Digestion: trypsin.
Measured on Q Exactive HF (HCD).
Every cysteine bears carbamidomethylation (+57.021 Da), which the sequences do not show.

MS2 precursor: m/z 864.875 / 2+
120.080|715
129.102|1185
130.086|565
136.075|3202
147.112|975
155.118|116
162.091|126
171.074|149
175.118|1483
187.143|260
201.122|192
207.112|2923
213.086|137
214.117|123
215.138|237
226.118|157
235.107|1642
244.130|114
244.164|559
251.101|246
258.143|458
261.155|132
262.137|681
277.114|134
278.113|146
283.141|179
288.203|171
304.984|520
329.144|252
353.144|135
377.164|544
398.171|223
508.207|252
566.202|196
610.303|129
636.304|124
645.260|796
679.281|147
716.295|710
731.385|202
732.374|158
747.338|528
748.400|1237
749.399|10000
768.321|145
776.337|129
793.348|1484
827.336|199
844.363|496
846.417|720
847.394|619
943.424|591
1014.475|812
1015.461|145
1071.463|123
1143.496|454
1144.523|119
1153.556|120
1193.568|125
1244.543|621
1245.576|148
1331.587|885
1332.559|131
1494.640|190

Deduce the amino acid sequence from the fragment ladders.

The precursor at m/z 864.875 with charge 2+ has a neutral mass of 1727.735 Da.

Take water plus a proton (19.018) as the start and read the y series from the C-terminus:
y1 147.112: +128.094 = K
y2 262.137: +115.025 = D
y3 377.164: +115.027 = maybe D
y4 508.207: +131.043 = M
y5 645.260: +137.053 = H
y6 716.295: +71.035 = A
y7 844.363: +128.068 = Q
y8 943.424: +99.061 = V
y9 1014.475: +71.051 = A
y? 1331.587: +317.112 = maybe M + W; order not shown
y? 1494.640: +163.053 = Y
The gap from the last y ion to the whole peptide (MH+) is 234.10, which corresponds to maybe A + Y, or F + S, or H + P; order not shown

b ladder (N-terminus first), start = proton (1.007):
b2 235.107: +234.100 = maybe A + Y, or F + S, or H + P; order not shown
b3 398.171: +163.064 = Y

Reading, N- to C-terminus: [234.100 Da]Y[317.112 Da]AVQAHM[115.027 Da]DK (unresolved stretches are given as masses).

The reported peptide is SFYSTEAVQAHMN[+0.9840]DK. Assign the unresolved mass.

SF weighs 234.100, for the gap of 234.100.
STE weighs 317.122, for the gap of 317.112.
N[+0.9840] weighs 115.027, for the gap of 115.027.
Its calculated mass is 1727.746 Da, and the precursor gives 1727.735.

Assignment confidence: confident, 99%
Explained peaks: 136.075 -> immonium Y, 207.112 -> a(2), 235.107 -> b(2), 129.102 -> y(1)-H2O, 147.112 -> y(1), 1331.587 -> y(12), 1014.475 -> y(9), 645.260 -> y(5), 120.080 -> immonium F, 716.295 -> y(6), 262.137 -> y(2), 1244.543 -> y(11), 943.424 -> y(8), 130.086 -> y(1)-NH3, 377.164 -> y(3), 844.363 -> y(7), 1143.496 -> y(10), 508.207 -> y(4), 251.101 -> internal YS, 398.171 -> b(3), 827.336 -> y(7)-NH3, 1494.640 -> y(13), 768.321 -> b(7)-H2O, 244.130 -> y(2)-H2O